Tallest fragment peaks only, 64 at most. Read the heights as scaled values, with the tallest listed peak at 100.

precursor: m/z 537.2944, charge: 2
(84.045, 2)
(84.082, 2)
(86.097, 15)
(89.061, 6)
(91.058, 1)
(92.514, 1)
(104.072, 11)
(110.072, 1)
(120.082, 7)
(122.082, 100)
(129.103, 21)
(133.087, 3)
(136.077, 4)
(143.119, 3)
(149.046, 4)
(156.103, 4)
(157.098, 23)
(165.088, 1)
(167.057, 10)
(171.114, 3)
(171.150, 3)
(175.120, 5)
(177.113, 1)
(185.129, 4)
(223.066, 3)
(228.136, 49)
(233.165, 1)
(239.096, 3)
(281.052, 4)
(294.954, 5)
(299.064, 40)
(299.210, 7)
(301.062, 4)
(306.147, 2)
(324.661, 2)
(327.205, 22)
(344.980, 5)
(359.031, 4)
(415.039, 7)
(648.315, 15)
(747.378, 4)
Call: (carb)-IAVVPFNDR
Match confidence: fairly high
Close rivals: none close
Modified residues: carbamylation on the N-terminus
Chemical formula: C48H76N14O14
Calculated mass: 1072.5665 Da
From protein: Putative salivary protein (8037993, Q4PN05)
Position in protein: 135-143
Organism: Ixodes scapularis
Stretches of unproven order: P5-D8
Ions assigned: immonium L/I = 86.097, immonium F = 120.082, a1 = 129.103, internal AV-CO = 143.119, b1 = 157.098, internal AV = 171.114, y1 = 175.120, b2 = 228.136, a3 = 299.210, y5^2 = 324.661, b3 = 327.205, y5 = 648.315, y6 = 747.378

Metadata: The study covers Ixodes scapularis and Oryctolagus cuniculus. Sample details: extract: urea protein extract, trypsin digest. Digested with trypsin. The instrument in this experiment was Q Exactive HF.